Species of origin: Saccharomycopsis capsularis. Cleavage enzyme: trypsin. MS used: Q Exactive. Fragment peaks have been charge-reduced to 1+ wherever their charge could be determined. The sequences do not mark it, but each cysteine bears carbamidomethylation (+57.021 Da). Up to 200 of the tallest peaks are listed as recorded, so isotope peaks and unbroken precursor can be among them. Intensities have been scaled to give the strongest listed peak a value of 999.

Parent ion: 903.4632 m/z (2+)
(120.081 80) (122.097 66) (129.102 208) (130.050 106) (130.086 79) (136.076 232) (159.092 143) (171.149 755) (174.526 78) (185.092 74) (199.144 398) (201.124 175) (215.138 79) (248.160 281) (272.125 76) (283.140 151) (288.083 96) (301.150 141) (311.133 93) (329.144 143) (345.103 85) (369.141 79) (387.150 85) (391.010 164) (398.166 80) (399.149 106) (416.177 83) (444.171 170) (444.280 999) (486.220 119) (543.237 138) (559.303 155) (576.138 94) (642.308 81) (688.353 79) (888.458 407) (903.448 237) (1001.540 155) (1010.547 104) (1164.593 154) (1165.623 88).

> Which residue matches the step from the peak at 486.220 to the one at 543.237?
Spacing 57.017 -> glycine (G), residue mass 57.021.

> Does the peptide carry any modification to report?
Yes, as follows: deamidation on N5.

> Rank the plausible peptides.
VVDGN[Deamidated]GVYVTIEDPVTK
Confidence in the match: probable

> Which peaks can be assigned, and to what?
129.102 y1-18 | 130.086 y1-17 | 136.076 imm Y | 171.149 a2 | 199.144 b2 | 201.124 int VT | 215.138 int TI | 248.160 y2 | 272.125 int VDG | 288.083 int DGN[Deamidated] | 329.144 int GN[Deamidated]GV | 345.103 int DGN[Deamidated]G | 387.150 int VDGN[Deamidated] | 444.280 y4 | 486.220 b5 | 543.237 b6 | 559.303 y5 | 642.308 b7 | 688.353 y6 | 1001.540 y9 | 1164.593 y10

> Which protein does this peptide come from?
Aminotransferase (DASC09_048640, A0AAV5QS25, Saccharomycopsis crataegensis), residues 17 to 33.

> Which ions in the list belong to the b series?
b2, b5, b6 and b7.